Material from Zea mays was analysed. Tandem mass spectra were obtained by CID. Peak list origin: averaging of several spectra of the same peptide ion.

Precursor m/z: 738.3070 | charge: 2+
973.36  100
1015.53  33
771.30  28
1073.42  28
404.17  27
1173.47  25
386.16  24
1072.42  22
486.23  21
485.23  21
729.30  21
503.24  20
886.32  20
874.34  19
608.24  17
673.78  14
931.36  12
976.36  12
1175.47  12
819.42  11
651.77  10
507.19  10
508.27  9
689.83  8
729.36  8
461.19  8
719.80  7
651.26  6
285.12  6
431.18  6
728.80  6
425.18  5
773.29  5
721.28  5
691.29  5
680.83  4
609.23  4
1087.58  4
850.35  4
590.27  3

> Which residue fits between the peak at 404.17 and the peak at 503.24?
Gap: 99.07 | Match: valine (V) | Residue mass: 99.07

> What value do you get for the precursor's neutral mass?
Neutral mass = 2 × (m/z − 1.00728) = 1474.599 Da.

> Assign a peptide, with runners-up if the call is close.
SSQTVSDYTC(+57.02)N(+0.98)GR - 99%

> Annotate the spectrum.
m/z 507.19: y4
m/z 608.24: y5
m/z 771.30: y6
m/z 386.16: y6 2+
m/z 886.32: y7
m/z 973.36: y8
m/z 1072.42: y9
m/z 1173.47: y10
m/z 651.26: y11 2+
m/z 404.17: b4
m/z 503.24: b5
m/z 590.27: b6
m/z 285.12: b3-H2O
m/z 485.23: b5-H2O
m/z 850.35: b8-H2O
m/z 729.30: parent-H2O 2+
m/z 1073.42: y9 13C

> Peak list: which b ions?
b4, b5 and b6.

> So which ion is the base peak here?
The ion y8 gives the peak at m/z 973.36; it corresponds to the last 8 residues (SDYTCNGR), charge 1+.

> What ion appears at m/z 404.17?
The ion b4 gives the peak at m/z 404.17; it corresponds to the first 4 residues (SSQT), charge 1+.

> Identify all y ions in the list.
y4, y5, y6, y7, y8, y9, y10 and y11.